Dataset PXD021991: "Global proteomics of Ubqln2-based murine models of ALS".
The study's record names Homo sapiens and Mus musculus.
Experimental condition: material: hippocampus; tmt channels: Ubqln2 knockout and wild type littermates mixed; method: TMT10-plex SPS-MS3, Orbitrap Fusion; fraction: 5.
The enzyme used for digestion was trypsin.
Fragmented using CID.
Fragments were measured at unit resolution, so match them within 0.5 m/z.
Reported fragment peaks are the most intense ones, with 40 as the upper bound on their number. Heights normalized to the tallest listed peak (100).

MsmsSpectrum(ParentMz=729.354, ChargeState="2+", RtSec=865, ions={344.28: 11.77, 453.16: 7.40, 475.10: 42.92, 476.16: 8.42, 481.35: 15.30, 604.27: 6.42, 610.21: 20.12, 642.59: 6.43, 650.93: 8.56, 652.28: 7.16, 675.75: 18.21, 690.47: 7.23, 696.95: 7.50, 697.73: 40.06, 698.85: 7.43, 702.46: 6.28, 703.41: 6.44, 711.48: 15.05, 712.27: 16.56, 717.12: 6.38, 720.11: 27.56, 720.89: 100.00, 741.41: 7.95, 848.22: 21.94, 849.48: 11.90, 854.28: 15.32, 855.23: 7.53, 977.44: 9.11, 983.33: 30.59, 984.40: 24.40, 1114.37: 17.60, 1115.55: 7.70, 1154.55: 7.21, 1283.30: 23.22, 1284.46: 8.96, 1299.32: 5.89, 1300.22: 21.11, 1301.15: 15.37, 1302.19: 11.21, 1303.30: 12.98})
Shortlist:
1. [TMT6plex]-NHEMLEGNER 99%
Mods: a TMT 6/10/11-plex tag on the N-terminus
Monoisotopic mass: 1456.6932 Da
Explained intensity: 50%
Cleavages seen: 8 of 9
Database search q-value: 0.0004
Observed mass: 1456.693 Da
Residues the ladder does not order: G7-N8
Peak assignments:
- y4, 475.10
- y5, 604.27
- y6, 717.12
- y7, 848.22
- y8, 977.44
- y9, 1114.37
- b1, 344.28
- b2, 481.35
- b3, 610.21
- b4, 741.41
- b5, 854.28
- b6, 983.33
- b8, 1154.55
- b9, 1283.30
- a2, 453.16
- precursor-H2O 2+, 720.11
- y4 iso1, 476.16
- b5 iso1, 855.23
- b6 iso1, 984.40
- y9 iso1, 1115.55
- b9 iso1, 1284.46